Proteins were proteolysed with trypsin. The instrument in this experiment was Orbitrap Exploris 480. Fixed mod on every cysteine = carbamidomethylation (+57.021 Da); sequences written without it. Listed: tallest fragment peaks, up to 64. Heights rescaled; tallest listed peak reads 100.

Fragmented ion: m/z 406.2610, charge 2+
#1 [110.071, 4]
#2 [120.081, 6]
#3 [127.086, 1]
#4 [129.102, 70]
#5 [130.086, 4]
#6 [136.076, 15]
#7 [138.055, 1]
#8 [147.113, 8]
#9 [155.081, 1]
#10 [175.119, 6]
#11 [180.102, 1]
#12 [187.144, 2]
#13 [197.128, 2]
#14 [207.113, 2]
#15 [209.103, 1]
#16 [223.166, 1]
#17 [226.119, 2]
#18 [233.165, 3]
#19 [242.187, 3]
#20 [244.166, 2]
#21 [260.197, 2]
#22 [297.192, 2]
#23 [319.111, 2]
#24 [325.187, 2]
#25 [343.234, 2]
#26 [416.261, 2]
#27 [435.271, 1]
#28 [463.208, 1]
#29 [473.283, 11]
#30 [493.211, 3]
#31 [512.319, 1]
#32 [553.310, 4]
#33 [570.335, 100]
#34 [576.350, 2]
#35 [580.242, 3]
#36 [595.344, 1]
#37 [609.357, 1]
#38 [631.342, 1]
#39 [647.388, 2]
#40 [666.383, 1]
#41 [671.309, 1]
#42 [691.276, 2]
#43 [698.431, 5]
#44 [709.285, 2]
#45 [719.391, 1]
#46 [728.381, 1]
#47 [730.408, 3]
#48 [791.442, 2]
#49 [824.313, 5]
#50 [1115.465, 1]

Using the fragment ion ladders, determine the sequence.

A precursor at m/z 406.2610 with charge 2+ means a neutral mass of 810.507 Da.

For the y series, read from the C-terminus and start from water plus a proton (19.018):
y1 175.119: +156.101 = R
y ion 416.261: +241.142 = possibly L/I + Q (order not shown)
y ion 473.283: +57.022 = G
y ion 570.335: +97.052 = P
y ion 698.431: +128.096 = K
From the final y ion to the full peptide (MH+): 113.08 = L/I

Reading, N- to C-terminus: LKPG<gap 241.142>R (unresolved stretches are given as masses). Mass does not tell L from I, so L stands for either.

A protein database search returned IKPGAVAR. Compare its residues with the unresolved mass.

AVA weighs 241.143, for the gap of 241.142.
Total: 810.508 Da calculated, 810.507 Da from the precursor.

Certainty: 99%
Fragment matches: 570.335 [y6], 473.283 [y5], 175.119 [y1], 698.431 [y7], 553.310 [y6-NH3], 242.187 [b2], 325.187 [PGAV internal], 226.119 [PGA internal], 416.261 [y4], 155.081 [PG internal], 127.086 [PG-CO internal]